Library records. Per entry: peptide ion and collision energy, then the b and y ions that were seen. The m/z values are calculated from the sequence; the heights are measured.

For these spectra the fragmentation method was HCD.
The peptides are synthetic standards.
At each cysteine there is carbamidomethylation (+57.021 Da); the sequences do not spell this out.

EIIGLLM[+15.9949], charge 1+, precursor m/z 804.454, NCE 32
166.05;0.51 <y1>
243.13;0.25 <b2>
279.14;1.00 <y2>
356.22;0.11 <b3>
392.22;0.10 <y3>
413.24;0.68 <b4>
449.24;0.20 <y4>
526.32;0.33 <b5>
562.33;0.21 <y5>

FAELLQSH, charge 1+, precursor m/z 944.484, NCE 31
156.08;0.53 <y1>
219.11;0.33 <b2>
243.11;0.53 <y2>
348.16;1.00 <b3>
371.17;0.46 <y3>
461.24;0.56 <b4>
484.25;0.41 <y4>
574.32;0.21 <b5>
597.34;0.19 <y5>
702.38;0.11 <b6>
726.38;0.08 <y6>
789.41;0.08 <b7>

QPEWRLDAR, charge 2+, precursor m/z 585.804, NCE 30
175.12;0.06 <y1>
246.16;1.00 <y2>
361.18;0.02 <y3>
408.73;0.09 <y6²⁺>
473.25;0.02 <y7²⁺>
474.27;0.02 <y4>
521.78;0.03 <y8²⁺>
925.45;0.49 <b7>
996.49;0.02 <b8>

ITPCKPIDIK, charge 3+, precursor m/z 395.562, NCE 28
147.11;0.43 <y1>
215.14;0.39 <b2>
260.20;0.95 <y2>
293.18;0.01 <y5²⁺>
375.22;0.10 <y3>
437.25;0.14 <y7²⁺>
485.77;1.00 <y8²⁺>
488.31;0.03 <y4>
536.30;0.17 <y9²⁺>
585.36;0.51 <y5>
713.46;0.30 <y6>
873.49;0.23 <y7>
925.48;0.02 <b8>
970.54;0.01 <y8>

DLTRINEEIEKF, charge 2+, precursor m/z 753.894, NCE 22
294.18;0.67 <y2>
696.38;0.33 <y11²⁺>
1084.56;0.67 <b9>
1213.61;1.00 <b10>

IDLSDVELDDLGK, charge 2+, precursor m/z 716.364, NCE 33
147.11;0.42 <y1>
204.13;0.25 <y2>
229.12;1.00 <b2>
317.22;0.30 <y3>
342.20;0.12 <b3>
429.23;0.08 <b4>
432.25;0.31 <y4>
544.26;0.08 <b5>
547.27;0.05 <y5>
660.36;0.07 <y6>
772.37;0.10 <b7>
789.40;0.07 <y7>
888.47;0.28 <y8>
1003.49;0.09 <y9>
1090.53;0.14 <y10>
1203.61;0.51 <y11>

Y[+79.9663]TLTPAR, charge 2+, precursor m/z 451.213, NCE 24
175.12;0.15 <y1>
343.21;1.00 <y3>
345.08;0.37 <b2>
444.26;0.66 <y4>
458.17;0.04 <b3>
557.34;0.72 <y5>
559.22;0.18 <b4>
658.39;0.09 <y6>